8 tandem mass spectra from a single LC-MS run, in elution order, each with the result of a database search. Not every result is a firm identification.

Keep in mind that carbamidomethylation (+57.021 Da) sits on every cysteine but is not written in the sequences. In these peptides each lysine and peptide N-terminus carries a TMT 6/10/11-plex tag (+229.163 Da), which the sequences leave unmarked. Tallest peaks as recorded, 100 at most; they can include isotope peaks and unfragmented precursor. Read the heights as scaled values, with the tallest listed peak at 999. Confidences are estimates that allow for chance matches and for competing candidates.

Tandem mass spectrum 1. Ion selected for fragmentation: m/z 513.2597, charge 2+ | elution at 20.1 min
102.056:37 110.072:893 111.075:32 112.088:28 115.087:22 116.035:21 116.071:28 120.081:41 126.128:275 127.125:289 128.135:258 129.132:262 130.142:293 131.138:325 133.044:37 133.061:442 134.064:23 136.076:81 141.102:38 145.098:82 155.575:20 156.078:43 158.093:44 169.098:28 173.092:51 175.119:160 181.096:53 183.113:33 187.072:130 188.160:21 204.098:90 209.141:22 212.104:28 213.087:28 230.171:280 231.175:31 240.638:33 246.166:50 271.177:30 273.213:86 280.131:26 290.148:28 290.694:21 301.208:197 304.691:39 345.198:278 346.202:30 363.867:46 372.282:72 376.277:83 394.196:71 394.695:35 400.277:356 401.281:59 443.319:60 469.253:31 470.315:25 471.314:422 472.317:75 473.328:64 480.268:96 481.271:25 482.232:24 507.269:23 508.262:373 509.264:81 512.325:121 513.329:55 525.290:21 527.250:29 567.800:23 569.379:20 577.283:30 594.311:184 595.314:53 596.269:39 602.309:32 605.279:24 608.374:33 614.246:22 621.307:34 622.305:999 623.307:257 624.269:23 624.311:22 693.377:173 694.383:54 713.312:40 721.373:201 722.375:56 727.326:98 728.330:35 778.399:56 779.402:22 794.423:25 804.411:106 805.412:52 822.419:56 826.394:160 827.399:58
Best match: DYNVTAN (prob. 95%)
Monoisotopic mass: 1024.5028 Da
Backbone bonds with an ion: 6 of 6
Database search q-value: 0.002
Peak annotations: y1-NH3 116.035; reporter ion 126.128; reporter ion 127.125; reporter ion 128.135; reporter ion 129.132; reporter ion 130.142; reporter ion 131.138; y1 133.061; y1 iso1 134.064; imm Y 136.076; y2-NH3 187.072; y2 204.098; tag ion 230.171; tag ion iso1 231.175; b1 345.198; b1 iso1 346.202; a2 480.268; a2 iso1 481.271; b2 508.262; b2 iso1 509.264; a3 594.311; a3 iso1 595.314; b3-NH3 605.279; b3 622.305; b3 iso1 623.307; b3 iso2 624.311; a4 693.377; a4 iso1 694.383; b4 721.373; b4 iso1 722.375; a5 794.423; b5-H2O 804.411; b5-H2O iso1 805.412; b5 822.419

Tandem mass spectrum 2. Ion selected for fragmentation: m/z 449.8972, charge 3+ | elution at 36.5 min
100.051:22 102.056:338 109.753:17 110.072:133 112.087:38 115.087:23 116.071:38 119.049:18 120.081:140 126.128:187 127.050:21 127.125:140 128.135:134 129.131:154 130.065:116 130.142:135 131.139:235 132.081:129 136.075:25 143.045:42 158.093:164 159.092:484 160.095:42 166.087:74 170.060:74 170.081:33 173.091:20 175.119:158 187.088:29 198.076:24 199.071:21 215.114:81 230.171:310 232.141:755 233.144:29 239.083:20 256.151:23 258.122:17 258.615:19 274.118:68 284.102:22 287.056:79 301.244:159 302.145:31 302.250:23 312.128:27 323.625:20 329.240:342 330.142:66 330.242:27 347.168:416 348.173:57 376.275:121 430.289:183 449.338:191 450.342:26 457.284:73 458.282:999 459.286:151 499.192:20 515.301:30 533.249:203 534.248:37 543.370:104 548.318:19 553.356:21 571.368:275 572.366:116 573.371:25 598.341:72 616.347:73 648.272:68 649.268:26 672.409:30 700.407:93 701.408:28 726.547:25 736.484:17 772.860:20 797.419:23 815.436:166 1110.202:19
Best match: VELEDWN[Deamidated]GR (prob. 99%)
Monoisotopic mass: 1346.6669 Da
Backbone bonds with an ion: 8 of 8
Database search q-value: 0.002
Peak annotations: imm E 102.056; imm R-NH3 112.087; reporter ion 126.128; reporter ion 127.125; reporter ion 128.135; reporter ion 129.131; reporter ion 130.142; reporter ion 131.139; y1-NH3 158.093; imm W 159.092; imm W iso1 160.095; y1 175.119; y2-NH3 215.114; tag ion 230.171; y2 232.141; y2 iso1 233.144; y4-NH3²⁺ 258.615; a1 301.244; a1 iso1 302.250; b1 329.240; y3-NH3 330.142; b1 iso1 330.242; y3 347.168; y3 iso1 348.173; a2 430.289; b2 458.282; b2 iso1 459.286; y4 533.249; y4 iso1 534.248; a3 543.370; b3-H2O 553.356; b3 571.368; b3 iso1 572.366; b3 iso2 573.371; y5 648.272; b4 700.407; b4 iso1 701.408; b5-H2O 797.419; b5 815.436

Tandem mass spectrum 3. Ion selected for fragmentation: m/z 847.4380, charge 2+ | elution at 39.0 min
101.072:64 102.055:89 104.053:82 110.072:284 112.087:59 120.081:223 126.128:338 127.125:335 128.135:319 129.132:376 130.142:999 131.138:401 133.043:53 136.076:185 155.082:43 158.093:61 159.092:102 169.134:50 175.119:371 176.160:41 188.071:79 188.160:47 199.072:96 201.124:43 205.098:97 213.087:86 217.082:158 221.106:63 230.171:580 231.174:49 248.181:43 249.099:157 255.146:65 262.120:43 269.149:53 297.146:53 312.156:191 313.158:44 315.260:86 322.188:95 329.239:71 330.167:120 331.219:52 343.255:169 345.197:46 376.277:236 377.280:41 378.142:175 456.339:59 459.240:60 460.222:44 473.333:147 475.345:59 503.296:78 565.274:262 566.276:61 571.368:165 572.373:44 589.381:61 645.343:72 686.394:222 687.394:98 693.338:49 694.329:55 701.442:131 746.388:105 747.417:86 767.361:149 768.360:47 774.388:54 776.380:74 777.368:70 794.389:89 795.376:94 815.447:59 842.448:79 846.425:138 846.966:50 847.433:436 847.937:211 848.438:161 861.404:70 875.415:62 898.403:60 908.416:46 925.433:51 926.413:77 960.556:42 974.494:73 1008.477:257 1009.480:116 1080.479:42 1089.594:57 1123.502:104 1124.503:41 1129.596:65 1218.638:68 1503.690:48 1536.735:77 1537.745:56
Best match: LLDN[Deamidated]GATVDFQDR (prob. 99%)
Monoisotopic mass: 1692.8522 Da
Backbone bonds with an ion: 6 of 12
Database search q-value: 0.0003
Peak annotations: imm Q 101.072; imm R-NH3 112.087; imm F 120.081; reporter ion 126.128; reporter ion 127.125; reporter ion 128.135; reporter ion 129.132; reporter ion 130.142; reporter ion 131.138; y1-NH3 158.093; y1 175.119; tag ion 230.171; tag ion iso1 231.174; a1 315.260; b1 343.255; b2 456.339; y4 565.274; y4 iso1 566.276; b3 571.368; b3 iso1 572.373; b4 686.394; b4 iso1 687.394; p²⁺ 847.433; p²⁺ iso1 847.937; p²⁺ iso2 848.438; y9 1008.477; y9 iso1 1009.480; y10 1123.502; y10 iso1 1124.503; b9 1129.596

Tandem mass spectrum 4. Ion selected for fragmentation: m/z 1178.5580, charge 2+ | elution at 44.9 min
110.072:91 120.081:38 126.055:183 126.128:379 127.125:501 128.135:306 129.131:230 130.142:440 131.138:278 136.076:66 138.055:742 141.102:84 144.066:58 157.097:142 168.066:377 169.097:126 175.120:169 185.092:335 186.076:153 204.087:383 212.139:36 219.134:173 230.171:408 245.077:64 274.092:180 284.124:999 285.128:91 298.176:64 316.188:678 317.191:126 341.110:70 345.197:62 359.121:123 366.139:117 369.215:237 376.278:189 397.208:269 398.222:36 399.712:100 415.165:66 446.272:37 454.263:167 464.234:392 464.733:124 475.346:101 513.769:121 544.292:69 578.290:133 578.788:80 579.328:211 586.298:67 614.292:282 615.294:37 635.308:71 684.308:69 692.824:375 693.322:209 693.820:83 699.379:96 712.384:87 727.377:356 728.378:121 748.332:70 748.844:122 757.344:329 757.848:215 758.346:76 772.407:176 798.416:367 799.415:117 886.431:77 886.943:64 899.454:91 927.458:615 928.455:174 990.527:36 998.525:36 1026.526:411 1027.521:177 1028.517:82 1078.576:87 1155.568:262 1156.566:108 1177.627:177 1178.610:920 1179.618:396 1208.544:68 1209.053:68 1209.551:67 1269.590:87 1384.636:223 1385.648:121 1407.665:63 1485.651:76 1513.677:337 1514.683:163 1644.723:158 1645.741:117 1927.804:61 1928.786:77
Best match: SHCIAEVENDEMPADLPSL (prob. 99%)
Monoisotopic mass: 2355.0926 Da
Backbone bonds with an ion: 14 of 18
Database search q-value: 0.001
Peak annotations: imm H 110.072; reporter ion 126.128; reporter ion 127.125; reporter ion 128.135; reporter ion 129.131; reporter ion 130.142; reporter ion 131.138; PA-CO internal 141.102; PS-CO internal 157.097; PA internal 169.097; PS internal 185.092; y2 219.134; tag ion 230.171; DE internal 245.077; PAD internal 284.124; PAD internal iso1 285.128; y3-H2O 298.176; y3 316.188; y3 iso1 317.191; END-H2O internal 341.110; END internal 359.121; PADL internal 397.208; MPAD internal 415.165; b2 454.263; y5 544.292; a3 586.298; b3 614.292; b3 iso1 615.294; b9²⁺ 635.308; b10-NH3²⁺ 684.308; b10²⁺ 692.824; b10²⁺ iso1 693.322; b10²⁺ iso2 693.820; a4 699.379; y7 712.384; b4 727.377; b4 iso1 728.378; b11-H2O²⁺ 748.332; b11²⁺ 757.344; b11²⁺ iso1 757.848; b11²⁺ iso2 758.346; b5 798.416; b5 iso1 799.415; b6 927.458; b6 iso1 928.455; a7 998.525; b7 1026.526; b7 iso1 1027.521; b7 iso2 1028.517; b8 1155.568; b8 iso1 1156.566; b10 1384.636; b10 iso1 1385.648; b11 1513.677; b11 iso1 1514.683; b12 1644.723

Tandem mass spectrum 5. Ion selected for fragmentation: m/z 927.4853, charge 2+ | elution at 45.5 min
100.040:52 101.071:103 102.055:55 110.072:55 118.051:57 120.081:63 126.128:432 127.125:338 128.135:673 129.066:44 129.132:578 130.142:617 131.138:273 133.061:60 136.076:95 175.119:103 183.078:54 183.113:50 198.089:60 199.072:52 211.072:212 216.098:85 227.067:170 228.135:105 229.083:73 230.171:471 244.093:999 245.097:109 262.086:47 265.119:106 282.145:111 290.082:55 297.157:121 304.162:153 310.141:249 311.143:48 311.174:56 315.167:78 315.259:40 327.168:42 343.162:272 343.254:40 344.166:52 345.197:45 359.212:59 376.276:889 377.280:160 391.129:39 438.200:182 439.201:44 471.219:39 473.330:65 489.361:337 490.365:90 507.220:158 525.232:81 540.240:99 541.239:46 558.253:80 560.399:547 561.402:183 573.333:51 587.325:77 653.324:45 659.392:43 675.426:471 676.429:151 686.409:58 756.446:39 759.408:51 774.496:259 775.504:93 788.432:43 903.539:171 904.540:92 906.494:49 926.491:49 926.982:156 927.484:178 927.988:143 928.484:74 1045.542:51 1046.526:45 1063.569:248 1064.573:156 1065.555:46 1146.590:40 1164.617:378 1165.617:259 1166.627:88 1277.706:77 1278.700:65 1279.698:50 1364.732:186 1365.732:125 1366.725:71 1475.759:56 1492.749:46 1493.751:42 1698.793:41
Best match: EIDSELEAMTEK selected as M+1 (prob. 20%); DAPPPTRAETREER (prob. 5%); another sequence or form (prob. 75%)
Peak annotations (first sequence): imm E 102.055; reporter ion 126.128; reporter ion 127.125; reporter ion 128.135; reporter ion 129.132; reporter ion 130.142; reporter ion 131.138; tag ion 230.171; b1 359.212; y1 376.276; y1 iso1 377.280; b3 587.325; p²⁺ 926.982; p²⁺ iso1 927.484; p²⁺ iso2 927.988; p²⁺ iso3 928.484; b7 1045.542

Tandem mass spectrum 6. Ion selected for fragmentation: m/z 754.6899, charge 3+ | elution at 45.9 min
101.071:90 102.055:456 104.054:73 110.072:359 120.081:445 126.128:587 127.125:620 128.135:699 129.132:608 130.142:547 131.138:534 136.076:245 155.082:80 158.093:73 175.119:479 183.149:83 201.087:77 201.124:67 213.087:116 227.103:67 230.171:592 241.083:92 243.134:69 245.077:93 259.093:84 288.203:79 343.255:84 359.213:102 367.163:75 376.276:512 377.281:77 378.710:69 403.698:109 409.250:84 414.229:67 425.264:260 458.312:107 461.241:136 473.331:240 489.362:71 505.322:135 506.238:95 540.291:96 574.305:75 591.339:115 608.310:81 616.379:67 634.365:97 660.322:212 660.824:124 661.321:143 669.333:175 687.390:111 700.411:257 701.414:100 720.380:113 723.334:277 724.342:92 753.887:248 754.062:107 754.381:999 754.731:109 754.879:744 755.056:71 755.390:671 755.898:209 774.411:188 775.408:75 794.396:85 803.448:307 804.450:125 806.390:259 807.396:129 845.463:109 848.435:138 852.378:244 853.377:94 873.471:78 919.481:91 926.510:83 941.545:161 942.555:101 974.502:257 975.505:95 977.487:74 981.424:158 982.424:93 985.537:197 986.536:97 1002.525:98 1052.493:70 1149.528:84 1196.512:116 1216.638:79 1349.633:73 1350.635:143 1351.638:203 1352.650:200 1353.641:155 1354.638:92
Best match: ACFDEEASGFIHEDHLR (prob. 99%)
Monoisotopic mass: 2261.0374 Da
Backbone bonds with an ion: 13 of 16
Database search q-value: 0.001
Peak annotations: imm E 102.055; imm H 110.072; imm F 120.081; reporter ion 126.128; reporter ion 127.125; reporter ion 128.135; reporter ion 129.132; reporter ion 130.142; reporter ion 131.138; y1-NH3 158.093; y1 175.119; tag ion 230.171; y2 288.203; y6²⁺ 403.698; y3 425.264; b2 461.241; y4 540.291; b3 608.310; y5 669.333; b4 723.334; b4 iso1 724.342; y6 806.390; y6 iso1 807.396; b5 852.378; b5 iso1 853.377; y7 919.481; b6 981.424; b6 iso1 982.424; b9 1196.512

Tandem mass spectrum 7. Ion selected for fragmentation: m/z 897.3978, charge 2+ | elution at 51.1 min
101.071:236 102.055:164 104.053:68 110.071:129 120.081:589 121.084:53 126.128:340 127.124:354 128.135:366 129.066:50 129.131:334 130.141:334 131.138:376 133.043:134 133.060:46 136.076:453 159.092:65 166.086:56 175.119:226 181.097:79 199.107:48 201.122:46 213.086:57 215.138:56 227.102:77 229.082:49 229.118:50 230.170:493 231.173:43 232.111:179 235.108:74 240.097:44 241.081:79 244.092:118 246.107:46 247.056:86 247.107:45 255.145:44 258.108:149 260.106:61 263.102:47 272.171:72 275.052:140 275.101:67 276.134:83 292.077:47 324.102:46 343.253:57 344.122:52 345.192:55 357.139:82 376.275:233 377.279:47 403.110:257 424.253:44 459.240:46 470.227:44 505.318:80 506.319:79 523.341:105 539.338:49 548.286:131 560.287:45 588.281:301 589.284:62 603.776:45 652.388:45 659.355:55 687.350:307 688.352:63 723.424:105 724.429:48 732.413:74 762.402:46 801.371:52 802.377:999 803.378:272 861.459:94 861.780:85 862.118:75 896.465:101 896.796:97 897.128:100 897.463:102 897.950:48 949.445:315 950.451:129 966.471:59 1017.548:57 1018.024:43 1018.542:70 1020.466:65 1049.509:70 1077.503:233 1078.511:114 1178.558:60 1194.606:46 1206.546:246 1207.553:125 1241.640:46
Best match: DNEVDFQEYCVF (prob. 99%)
Monoisotopic mass: 1792.7817 Da
Backbone bonds with an ion: 8 of 11
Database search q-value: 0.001
Peak annotations: imm Q 101.071; imm E 102.055; imm F 120.081; imm F iso1 121.084; reporter ion 126.128; reporter ion 127.124; reporter ion 128.135; reporter ion 129.131; reporter ion 130.141; reporter ion 131.138; imm C(cam) 133.043; imm Y 136.076; y1 166.086; tag ion 230.170; tag ion iso1 231.173; b2 459.240; a3 560.287; b3 588.281; b3 iso1 589.284; a4 659.355; b4 687.350; b4 iso1 688.352; b5 802.377; b5 iso1 803.378; b6 949.445; b6 iso1 950.451; a7 1049.509; b7 1077.503; b7 iso1 1078.511; a8 1178.558; b8 1206.546; b8 iso1 1207.553

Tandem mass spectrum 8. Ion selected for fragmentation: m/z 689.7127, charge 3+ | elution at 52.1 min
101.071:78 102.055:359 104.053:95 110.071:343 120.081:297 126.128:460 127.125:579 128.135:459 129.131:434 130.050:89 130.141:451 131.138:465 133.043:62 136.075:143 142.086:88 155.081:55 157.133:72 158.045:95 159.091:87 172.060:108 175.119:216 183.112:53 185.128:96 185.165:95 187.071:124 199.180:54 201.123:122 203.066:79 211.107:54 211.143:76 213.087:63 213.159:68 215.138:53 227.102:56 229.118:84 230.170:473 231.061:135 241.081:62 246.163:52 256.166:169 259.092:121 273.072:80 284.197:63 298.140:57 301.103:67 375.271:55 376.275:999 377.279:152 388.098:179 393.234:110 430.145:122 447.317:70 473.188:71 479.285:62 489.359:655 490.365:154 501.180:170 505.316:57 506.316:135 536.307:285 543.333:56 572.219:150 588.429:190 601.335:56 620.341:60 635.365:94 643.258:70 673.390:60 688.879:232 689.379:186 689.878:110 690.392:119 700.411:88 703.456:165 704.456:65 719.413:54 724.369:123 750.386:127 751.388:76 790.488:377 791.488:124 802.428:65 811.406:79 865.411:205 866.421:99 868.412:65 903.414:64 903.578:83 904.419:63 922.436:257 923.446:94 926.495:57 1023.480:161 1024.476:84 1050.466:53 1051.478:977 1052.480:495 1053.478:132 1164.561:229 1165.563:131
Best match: YIEDDGEIISDVLK (prob. 99%)
Monoisotopic mass: 2066.1189 Da
Backbone bonds with an ion: 13 of 13
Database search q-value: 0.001
Peak annotations: imm E 102.055; reporter ion 126.128; reporter ion 127.125; reporter ion 128.135; reporter ion 129.131; reporter ion 130.141; reporter ion 131.138; imm Y 136.075; tag ion 230.170; y1 376.275; y1 iso1 377.279; b1 393.234; IEDD internal 473.188; y2 489.359; y2 iso1 490.365; b2 506.316; y3 588.429; b3 635.365; y4 703.456; y4 iso1 704.456; b4 750.386; b4 iso1 751.388; y5 790.488; y5 iso1 791.488; b5 865.411; b5 iso1 866.421; y6 903.578; b6 922.436; b6 iso1 923.446; a7 1023.480; a7 iso1 1024.476; b7 1051.478; b7 iso1 1052.480; b7 iso2 1053.478; b8 1164.561; b8 iso1 1165.563

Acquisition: The sample is from Homo sapiens. Synovial tissue lysed in SDT buffer (SDS, Tris, DTT), trypsin digestion, TMT labelling, high pH reversed-phase fractionation into fractions, LC-MS/MS on Q Exactive. Experimental condition: run type: fraction series; material: synovial tissue; mixed groups: rheumatoid arthritis pools and osteoarthritis pools; extract: high pH reversed-phase peptide fraction. Enzyme used for proteolysis: trypsin. Acquired on Q Exactive with HCD.